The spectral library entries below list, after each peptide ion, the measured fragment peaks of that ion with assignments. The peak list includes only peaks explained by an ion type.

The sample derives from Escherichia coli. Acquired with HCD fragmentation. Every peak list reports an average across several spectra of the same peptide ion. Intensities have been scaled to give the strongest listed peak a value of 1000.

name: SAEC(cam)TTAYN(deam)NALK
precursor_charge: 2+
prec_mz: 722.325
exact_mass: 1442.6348
mz_values: [102.055, 129.102, 130.086, 131.082, 133.043, 136.076, 147.113, 159.076, 201.087, 244.075, 260.197, 262.086, 270.109, 272.070, 288.119, 290.081, 301.116, 331.234, 445.277, 560.304, 794.404, 895.451, 996.497, 1156.528]
intensity_values: [210, 727, 248, 754, 259, 634, 468, 1000, 107, 134, 212, 123, 125, 167, 434, 272, 209, 202, 652, 764, 603, 759, 678, 323]
assignment: ["E immonium", "y(1)-H2O", "y(1)-NH3", "a(2)", "C(cam) immonium", "Y immonium", "y(1)", "b(2)", "internal-AE", "internal-C(cam)T-H2O", "y(2)", "internal-C(cam)T", "b(3)-H2O", "internal-EC(cam)-H2O", "b(3)", "internal-EC(cam)", "internal-N(deam)NA", "y(3)", "y(4)", "y(5)", "y(7)", "y(8)", "y(9)", "y(10)"]
How sure: 95%
Runners-up: SAEC(cam)TTAYNN(deam)ALK [5%]